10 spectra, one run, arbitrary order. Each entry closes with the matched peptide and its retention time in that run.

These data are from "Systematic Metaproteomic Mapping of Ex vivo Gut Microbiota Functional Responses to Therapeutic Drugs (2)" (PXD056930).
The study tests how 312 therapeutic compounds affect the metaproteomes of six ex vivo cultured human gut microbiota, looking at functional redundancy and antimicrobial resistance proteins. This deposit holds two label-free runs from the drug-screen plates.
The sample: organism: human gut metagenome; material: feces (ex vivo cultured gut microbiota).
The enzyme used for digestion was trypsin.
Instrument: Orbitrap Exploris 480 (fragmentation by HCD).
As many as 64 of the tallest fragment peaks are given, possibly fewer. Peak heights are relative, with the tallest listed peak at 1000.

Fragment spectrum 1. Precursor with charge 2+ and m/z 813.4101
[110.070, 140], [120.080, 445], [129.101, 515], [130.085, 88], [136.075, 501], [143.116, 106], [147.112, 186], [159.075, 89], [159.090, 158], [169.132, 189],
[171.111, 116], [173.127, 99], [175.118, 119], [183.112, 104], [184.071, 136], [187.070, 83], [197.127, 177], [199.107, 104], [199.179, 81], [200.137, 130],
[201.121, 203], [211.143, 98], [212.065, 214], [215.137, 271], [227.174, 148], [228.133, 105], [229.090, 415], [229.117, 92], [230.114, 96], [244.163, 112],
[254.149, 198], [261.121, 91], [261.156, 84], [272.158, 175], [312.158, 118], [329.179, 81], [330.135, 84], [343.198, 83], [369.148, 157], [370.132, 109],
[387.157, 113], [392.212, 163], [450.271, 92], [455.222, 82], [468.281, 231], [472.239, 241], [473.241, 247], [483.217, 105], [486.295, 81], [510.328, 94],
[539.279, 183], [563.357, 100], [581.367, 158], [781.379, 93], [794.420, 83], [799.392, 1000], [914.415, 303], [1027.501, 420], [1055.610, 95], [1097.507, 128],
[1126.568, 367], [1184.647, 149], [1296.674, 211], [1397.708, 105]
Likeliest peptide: NNTGLVIDPYFSGTK (prob. 0.99)
Assignments: 120.080 [imm F] | 129.101 [y1-H2O] | 130.085 [y1-NH3] | 136.075 [imm Y] | 143.116 [int GL-CO] | 147.112 [y1] | 159.075 [int TG] | 171.111 [int GL] | 201.121 [int ID-CO] | 212.065 [b2-NH3] | 229.090 [b2] | 229.117 [int ID] | 254.149 [int TGL-H2O] | 261.121 [int PY] | 272.158 [int TGL] | 330.135 [b3] | 369.148 [b4-H2O] | 370.132 [b4-NH3] | 387.157 [b4] | 392.212 [y4] | 483.217 [b5-NH3] | 539.279 [y5] | 781.379 [y7-H2O] | 799.392 [y7] | 914.415 [y8] | 1027.501 [y9] | 1126.568 [y10] | 1296.674 [y12] | 1397.708 [y13]
Elution time: 40.6 minutes

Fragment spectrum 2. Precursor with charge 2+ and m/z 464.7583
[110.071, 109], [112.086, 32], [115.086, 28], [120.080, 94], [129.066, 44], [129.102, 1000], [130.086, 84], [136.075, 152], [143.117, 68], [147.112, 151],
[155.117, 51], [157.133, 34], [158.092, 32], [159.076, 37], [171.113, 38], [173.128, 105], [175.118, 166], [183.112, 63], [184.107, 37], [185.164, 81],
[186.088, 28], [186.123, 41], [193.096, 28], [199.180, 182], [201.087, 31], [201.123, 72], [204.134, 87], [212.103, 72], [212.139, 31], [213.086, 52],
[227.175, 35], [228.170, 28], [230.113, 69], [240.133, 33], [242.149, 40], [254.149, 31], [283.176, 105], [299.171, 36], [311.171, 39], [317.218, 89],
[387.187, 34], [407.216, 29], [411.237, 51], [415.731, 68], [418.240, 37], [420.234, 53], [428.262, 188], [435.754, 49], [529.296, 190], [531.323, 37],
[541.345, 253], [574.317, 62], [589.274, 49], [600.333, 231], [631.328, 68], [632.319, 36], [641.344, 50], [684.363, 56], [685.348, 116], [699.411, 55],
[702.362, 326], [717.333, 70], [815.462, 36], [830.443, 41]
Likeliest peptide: AGTVAPDLGK (prob. 0.99)
Assignments: 129.066 [b2] | 129.102 [y1-H2O] | 130.086 [y1-NH3] | 147.112 [y1] | 186.123 [y2-H2O] | 204.134 [y2] | 212.103 [b3-H2O] | 230.113 [b3] | 311.171 [b4-H2O] | 317.218 [y3] | 420.234 [y9-H2O^2] | 529.296 [y5] | 600.333 [y6]
Elution time: 16.2 minutes

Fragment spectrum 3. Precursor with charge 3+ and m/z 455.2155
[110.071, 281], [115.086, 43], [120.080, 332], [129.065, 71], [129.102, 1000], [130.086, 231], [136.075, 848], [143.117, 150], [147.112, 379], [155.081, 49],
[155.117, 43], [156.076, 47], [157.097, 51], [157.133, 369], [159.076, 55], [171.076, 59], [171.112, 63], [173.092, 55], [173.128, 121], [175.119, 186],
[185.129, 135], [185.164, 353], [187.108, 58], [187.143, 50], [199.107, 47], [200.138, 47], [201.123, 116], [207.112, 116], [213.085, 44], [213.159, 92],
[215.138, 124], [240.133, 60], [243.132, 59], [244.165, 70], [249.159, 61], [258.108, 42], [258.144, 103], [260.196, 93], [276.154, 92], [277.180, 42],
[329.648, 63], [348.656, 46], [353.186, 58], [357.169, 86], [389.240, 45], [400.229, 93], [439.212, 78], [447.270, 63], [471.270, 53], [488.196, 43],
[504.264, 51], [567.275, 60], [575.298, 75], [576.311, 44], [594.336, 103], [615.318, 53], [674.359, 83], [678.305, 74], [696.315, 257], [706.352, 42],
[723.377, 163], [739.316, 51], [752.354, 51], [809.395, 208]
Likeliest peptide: YKHNDMADLEK (prob. 0.99)
Assignments: 110.071 [imm H] | 129.102 [y1-H2O] | 130.086 [y1-NH3] | 136.075 [imm Y] | 147.112 [y1] | 258.144 [y2-H2O] | 276.154 [y2] | 329.648 [b5^2] | 389.240 [y3] | 488.196 [b8^2] | 504.264 [y4] | 575.298 [y5] | 706.352 [y6]
Elution time: 14.8 minutes

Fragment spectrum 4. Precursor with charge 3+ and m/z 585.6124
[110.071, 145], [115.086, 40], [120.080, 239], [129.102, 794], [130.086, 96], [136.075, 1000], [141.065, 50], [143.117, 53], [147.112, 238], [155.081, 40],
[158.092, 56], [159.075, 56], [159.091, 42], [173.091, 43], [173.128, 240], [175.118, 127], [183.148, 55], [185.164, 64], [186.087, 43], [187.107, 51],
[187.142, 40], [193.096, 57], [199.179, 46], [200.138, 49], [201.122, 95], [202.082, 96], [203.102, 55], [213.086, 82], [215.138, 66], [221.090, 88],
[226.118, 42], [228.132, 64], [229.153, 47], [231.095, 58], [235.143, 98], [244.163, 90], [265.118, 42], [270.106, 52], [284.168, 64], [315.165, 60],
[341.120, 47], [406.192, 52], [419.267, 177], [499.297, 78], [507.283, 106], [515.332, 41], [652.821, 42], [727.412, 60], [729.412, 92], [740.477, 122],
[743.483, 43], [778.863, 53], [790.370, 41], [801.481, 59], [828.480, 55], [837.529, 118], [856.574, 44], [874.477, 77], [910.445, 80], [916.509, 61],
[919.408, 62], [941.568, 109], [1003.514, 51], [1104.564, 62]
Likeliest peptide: YGTEEATEFSEKVHK (prob. 0.99)
Assignments: 110.071 [imm H] | 120.080 [imm F] | 129.102 [y1-H2O] | 130.086 [y1-NH3] | 136.075 [imm Y] | 147.112 [y1] | 193.096 [a2] | 221.090 [b2] | 284.168 [y2] | 652.821 [y11^2] | 727.412 [y6] | 874.477 [y7] | 1003.514 [y8] | 1104.564 [y9]
Elution time: 23.3 minutes

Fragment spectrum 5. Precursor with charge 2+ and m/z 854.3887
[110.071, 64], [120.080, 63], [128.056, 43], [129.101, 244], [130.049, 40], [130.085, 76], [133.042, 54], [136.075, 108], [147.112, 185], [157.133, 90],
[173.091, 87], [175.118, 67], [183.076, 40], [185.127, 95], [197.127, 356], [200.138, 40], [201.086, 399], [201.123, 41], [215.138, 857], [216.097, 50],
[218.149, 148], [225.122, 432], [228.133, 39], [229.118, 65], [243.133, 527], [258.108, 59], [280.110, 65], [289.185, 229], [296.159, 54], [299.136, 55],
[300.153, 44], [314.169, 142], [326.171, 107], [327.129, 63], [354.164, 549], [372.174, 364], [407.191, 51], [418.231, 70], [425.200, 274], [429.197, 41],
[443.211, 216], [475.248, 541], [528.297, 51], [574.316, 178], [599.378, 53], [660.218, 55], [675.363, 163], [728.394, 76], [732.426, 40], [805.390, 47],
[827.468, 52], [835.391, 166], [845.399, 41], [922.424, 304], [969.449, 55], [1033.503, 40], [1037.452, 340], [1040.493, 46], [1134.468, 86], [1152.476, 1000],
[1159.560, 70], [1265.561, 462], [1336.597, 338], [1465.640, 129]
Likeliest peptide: ELEALDDSC(+57.02)TVGEAAK (prob. 0.99)
Assignments: 129.101 [y1-H2O] | 130.085 [y1-NH3] | 133.042 [imm C(cam)] | 147.112 [y1] | 157.133 [int AL-CO] | 173.091 [int EA-CO] | 183.076 [int EA-H2O] | 185.127 [int AL] | 200.138 [y2-H2O] | 201.086 [int EA] | 201.123 [y2-NH3] | 215.138 [a2] | 218.149 [y2] | 225.122 [b2-H2O] | 229.118 [int LD] | 243.133 [b2] | 258.108 [int GEA] | 289.185 [y3] | 296.159 [int LEA-H2O] | 300.153 [int ALD] | 314.169 [int LEA] | 354.164 [b3-H2O] | 372.174 [b3] | 418.231 [y4] | 425.200 [b4-H2O] | 429.197 [int EALD] | 443.211 [b4] | 475.248 [y5] | 574.316 [y6] | 675.363 [y7] | 835.391 [y8] | 922.424 [y9] | 1037.452 [y10] | 1152.476 [y11] | 1265.561 [y12] | 1336.597 [y13] | 1465.640 [y14]
Elution time: 27.0 minutes

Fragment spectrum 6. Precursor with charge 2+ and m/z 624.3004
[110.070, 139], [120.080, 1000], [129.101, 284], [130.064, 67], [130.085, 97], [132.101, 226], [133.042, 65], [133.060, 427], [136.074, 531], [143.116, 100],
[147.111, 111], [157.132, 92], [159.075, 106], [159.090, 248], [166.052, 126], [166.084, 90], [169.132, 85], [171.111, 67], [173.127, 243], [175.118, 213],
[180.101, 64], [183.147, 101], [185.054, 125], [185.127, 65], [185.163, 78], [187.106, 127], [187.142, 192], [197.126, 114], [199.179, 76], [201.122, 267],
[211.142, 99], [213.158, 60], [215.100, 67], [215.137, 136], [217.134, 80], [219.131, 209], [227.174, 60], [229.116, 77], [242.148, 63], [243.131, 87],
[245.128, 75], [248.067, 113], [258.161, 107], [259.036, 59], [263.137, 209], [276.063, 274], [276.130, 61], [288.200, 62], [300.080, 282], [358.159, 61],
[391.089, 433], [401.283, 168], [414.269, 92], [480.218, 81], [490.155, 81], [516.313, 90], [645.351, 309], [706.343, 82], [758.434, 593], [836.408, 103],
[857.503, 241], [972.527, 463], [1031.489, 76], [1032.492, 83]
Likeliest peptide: DC(+57.02)DVIEDILR (prob. 0.99)
Assignments: 133.042 [imm C(cam)] | 175.118 [y1] | 248.067 [a2] | 276.063 [b2] | 288.200 [y2] | 358.159 [int IED] | 391.089 [b3] | 401.283 [y3] | 490.155 [b4] | 516.313 [y4] | 645.351 [y5] | 758.434 [y6] | 857.503 [y7] | 972.527 [y8]
Elution time: 48.5 minutes

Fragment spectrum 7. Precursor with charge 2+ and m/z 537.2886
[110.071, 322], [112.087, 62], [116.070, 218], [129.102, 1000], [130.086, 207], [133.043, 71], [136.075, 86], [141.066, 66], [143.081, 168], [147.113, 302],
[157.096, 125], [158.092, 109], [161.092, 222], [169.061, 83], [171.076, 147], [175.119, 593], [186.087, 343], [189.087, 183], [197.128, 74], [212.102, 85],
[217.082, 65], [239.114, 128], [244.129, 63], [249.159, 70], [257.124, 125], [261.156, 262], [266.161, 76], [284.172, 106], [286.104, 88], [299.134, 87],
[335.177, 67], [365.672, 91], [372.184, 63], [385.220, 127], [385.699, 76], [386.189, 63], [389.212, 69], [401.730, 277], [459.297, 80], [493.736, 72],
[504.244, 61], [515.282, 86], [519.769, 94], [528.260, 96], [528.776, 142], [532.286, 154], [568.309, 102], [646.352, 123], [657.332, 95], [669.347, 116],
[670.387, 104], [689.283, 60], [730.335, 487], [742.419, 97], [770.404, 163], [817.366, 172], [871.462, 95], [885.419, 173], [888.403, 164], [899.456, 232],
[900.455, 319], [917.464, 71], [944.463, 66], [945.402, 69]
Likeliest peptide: GVDRTQIER (prob. 0.99)
Assignments: 112.087 [imm R-NH3] | 129.102 [a2] | 157.096 [b2] | 158.092 [y1-NH3] | 175.119 [y1] | 244.129 [a3] | 401.730 [y6^2] | 528.776 [precursor-NH3^2] | 646.352 [y5] | 657.332 [b6] | 742.419 [a7] | 770.404 [b7] | 871.462 [a8] | 899.456 [b8] | 900.455 [y7-NH3]
Elution time: 10.3 minutes

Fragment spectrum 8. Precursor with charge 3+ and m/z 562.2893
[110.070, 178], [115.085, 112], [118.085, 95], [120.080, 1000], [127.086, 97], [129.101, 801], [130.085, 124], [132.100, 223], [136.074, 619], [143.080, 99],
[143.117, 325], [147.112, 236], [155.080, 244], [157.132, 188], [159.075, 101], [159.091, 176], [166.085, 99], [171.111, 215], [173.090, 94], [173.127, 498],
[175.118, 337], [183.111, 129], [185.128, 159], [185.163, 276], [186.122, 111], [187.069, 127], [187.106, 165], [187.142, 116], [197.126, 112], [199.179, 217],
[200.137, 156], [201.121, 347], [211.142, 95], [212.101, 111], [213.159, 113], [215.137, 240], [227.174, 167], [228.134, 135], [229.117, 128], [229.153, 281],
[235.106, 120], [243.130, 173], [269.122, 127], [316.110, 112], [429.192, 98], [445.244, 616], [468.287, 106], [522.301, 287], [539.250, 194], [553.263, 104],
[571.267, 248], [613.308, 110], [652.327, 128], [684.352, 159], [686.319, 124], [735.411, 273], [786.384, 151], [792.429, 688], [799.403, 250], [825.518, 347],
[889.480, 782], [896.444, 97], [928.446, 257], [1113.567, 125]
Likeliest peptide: ISLEEGKEFLSNYR (prob. 0.99)
Assignments: 120.080 [imm F] | 136.074 [imm Y] | 173.127 [a2] | 175.118 [y1] | 183.111 [b2-H2O] | 201.121 [b2] | 316.110 [int EEG] | 429.192 [int LEEG] | 539.250 [y4] | 652.327 [y5] | 686.319 [y11^2] | 786.384 [y13^2] | 799.403 [y6] | 928.446 [y7] | 1113.567 [y9]
Elution time: 42.2 minutes

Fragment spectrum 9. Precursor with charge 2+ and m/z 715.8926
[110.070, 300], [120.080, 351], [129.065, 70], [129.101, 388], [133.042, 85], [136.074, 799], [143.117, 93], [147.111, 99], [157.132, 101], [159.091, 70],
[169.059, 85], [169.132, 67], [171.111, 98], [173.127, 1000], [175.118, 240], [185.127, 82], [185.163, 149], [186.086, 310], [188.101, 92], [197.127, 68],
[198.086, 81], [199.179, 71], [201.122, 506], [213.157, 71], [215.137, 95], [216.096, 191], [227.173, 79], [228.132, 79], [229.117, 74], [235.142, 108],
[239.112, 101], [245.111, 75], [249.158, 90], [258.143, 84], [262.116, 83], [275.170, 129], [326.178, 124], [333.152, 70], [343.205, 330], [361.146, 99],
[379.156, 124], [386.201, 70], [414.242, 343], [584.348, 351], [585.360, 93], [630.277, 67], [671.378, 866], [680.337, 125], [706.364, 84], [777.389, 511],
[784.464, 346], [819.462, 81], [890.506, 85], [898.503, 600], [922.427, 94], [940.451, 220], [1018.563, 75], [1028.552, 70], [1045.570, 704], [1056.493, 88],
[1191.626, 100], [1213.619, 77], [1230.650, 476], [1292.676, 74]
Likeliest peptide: SIGQFNLSGIAPAR (prob. 0.99)
Assignments: 120.080 [imm F] | 143.117 [int IG-CO] | 157.132 [int IA-CO] | 171.111 [int IG] | 173.127 [a2] | 175.118 [y1] | 185.127 [int IA] | 186.086 [int GQ] | 201.122 [b2] | 228.132 [int NL] | 258.143 [b3] | 262.116 [int FN] | 326.178 [y3-NH3] | 333.152 [int GQF] | 343.205 [y3] | 386.201 [b4] | 414.242 [y4] | 584.348 [y6] | 630.277 [b6-NH3] | 671.378 [y7] | 784.464 [y8] | 898.503 [y9] | 1028.552 [y10-NH3] | 1045.570 [y10] | 1213.619 [y12-NH3] | 1230.650 [y12]
Elution time: 40.7 minutes

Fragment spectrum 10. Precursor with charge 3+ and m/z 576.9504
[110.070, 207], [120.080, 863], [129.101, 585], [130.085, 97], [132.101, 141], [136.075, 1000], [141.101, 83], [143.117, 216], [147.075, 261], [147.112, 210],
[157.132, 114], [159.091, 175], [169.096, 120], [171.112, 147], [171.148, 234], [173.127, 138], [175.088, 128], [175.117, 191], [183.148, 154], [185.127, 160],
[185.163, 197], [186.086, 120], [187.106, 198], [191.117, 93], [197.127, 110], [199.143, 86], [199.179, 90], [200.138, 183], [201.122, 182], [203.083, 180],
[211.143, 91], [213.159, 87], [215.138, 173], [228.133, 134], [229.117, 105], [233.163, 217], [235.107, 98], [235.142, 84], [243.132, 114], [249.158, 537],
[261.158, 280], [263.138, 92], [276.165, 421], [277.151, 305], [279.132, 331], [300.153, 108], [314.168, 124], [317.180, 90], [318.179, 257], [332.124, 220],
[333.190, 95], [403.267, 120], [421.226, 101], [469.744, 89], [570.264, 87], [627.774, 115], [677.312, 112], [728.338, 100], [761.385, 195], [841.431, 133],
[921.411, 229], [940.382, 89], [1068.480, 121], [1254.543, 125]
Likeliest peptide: LYVVDAFC(+57.02)GANKDTR (prob. 0.99)
Assignments: 120.080 [imm F] | 136.075 [imm Y] | 175.117 [y1] | 249.158 [a2] | 276.165 [y2] | 277.151 [b2] | 314.168 [int VVD] | 570.264 [y10^2] | 627.774 [y11^2] | 677.312 [y12^2] | 761.385 [y7] | 921.411 [y8] | 1068.480 [y9] | 1254.543 [y11]
Elution time: 34.7 minutes